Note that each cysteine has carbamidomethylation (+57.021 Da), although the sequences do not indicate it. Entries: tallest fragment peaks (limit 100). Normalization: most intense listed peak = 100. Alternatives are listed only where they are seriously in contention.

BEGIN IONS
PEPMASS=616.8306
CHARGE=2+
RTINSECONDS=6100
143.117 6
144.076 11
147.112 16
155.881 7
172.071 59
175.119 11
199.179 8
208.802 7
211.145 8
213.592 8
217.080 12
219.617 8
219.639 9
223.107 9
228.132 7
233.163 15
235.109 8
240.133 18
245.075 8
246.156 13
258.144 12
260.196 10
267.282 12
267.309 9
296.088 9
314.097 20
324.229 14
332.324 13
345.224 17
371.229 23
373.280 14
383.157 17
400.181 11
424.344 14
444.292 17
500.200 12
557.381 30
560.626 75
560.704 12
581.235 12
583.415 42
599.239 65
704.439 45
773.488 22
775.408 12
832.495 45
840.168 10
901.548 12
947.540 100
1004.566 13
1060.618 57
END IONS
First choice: [Carbamyl]-QIDQFLVVAR as its M+1 isotope [0.85]
Modified residues: carbamylation on the N-terminus; Molecular formula: C55H90N16O16; Calculated monoisotopic mass: 1230.6721 Da; Intensity explained: 42%; Stretches of unproven order: none
Interpreted peaks:
- y1, 175.119
- y2, 246.156
- y3, 345.224
- y4, 444.292
- y5, 557.381
- y6, 704.439
- y7, 832.495
- y8, 947.540
- y9, 1060.618
- b1, 172.071
- b3, 400.181
- b3-NH3, 383.157
- a1, 144.076

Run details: This sample is of Homo sapiens origin. Sample details: strain: NB4; material: cells; medium: RPMI-1640; method: label-free nanoLC-MS/MS, Q Exactive, Top10 HCD. Proteolysis: trypsin. Fragmentation by HCD.